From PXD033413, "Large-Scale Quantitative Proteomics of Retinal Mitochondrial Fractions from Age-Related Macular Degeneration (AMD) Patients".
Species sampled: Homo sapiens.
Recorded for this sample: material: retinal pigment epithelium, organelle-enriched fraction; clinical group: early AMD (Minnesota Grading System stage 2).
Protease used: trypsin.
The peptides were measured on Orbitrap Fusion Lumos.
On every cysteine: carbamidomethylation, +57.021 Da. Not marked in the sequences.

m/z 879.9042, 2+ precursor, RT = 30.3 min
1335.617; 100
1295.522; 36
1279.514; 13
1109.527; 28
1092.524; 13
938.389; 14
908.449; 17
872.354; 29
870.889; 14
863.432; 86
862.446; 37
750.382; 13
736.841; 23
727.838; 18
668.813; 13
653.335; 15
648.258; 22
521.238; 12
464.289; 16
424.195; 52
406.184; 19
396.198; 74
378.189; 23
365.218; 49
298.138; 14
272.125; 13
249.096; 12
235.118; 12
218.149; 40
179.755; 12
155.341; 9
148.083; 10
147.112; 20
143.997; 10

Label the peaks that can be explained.
147.112 [y1 +K]; 218.149 [y2 +A]; 365.218 [y3 +F]; 464.289 [y4 +V]; 750.382 [y7 +GND]; 908.449 [y9 +SA]; 1109.527 [y11 +SN]; 1335.617 [y13 +PE]; 736.841 [y14 2+ +H]; 424.195 [b4]; 521.238 [b5 +P]; 938.389 [b9]; 1295.522 [b13]; 648.258 [b13 2+]; 727.838 [y14-H2O 2+]; 406.184 [b4-H2O]; 396.198 [a4]; 870.889 [precursor-H2O 2+]; 235.118 [internal HP]

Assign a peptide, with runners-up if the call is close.
GTQHPESNSAGNDVFAK
Confidence: confident

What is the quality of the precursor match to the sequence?
The computed m/z is 879.9057; the error is therefore -1.7 ppm.

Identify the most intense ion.
Identity of m/z 1335.617: y13 - the last 13 residues (PESNSAGNDVFAK), charge 1+.

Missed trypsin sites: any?
No missed sites.